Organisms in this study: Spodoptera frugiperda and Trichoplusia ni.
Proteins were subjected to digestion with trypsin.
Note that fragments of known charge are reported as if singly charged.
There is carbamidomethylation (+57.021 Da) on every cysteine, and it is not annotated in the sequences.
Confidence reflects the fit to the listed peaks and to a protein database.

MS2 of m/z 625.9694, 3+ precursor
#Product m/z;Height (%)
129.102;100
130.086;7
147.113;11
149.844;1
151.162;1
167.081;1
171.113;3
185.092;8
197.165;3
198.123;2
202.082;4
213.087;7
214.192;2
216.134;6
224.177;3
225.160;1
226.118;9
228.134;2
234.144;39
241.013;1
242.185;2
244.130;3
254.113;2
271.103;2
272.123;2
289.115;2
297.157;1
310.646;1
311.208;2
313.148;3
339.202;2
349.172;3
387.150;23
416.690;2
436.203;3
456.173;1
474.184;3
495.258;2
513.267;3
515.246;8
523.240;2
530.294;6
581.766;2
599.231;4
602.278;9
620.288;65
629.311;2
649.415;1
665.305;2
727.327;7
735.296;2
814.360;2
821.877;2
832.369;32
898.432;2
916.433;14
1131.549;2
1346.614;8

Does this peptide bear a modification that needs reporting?
Nope.

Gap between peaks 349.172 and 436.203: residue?
Gap 87.031: serine (S), residue mass 87.032.

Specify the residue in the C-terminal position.
K (lysine).

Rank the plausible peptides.
KLNSSPSSDKPDPSSDSK [99%]

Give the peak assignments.
129.102: y1-18
130.086: y1-17
147.113: y1
167.081: SP-18 internal
185.092: SP internal
202.082: NS internal
213.087: PD internal
214.192: a2
216.134: y2-18
224.177: b2-18
225.160: b2-17
228.134: LN internal
234.144: y2
242.185: b2
244.130: DK internal
254.113: SSP-18 internal
271.103: NSS-18 internal
272.123: SSP internal
289.115: NSS internal
310.646: y6^2
339.202: b3-17
349.172: y3
387.150: PSSD internal
416.690: y8^2
436.203: y4
474.184: PSSDS internal
513.267: b5-17
515.246: PSSDK internal
523.240: y5
530.294: b5
581.766: y11^2
599.231: PDPSSD internal
602.278: y6-18
620.288: y6
665.305: y13-17^2
814.360: y8-18
821.877: b16^2
832.369: y8
898.432: b9-18
916.433: b9
1346.614: y13

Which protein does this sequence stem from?
LOW QUALITY PROTEIN: mucin-17-like (LOC118274258, A0A9R0ENX4, Spodoptera frugiperda), residues 417 to 434 (not unique: other genes encoding it, 1).

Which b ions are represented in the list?
b2, b5, b9 and b16.

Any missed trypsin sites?
Yes; the enzyme missed 1, after K1.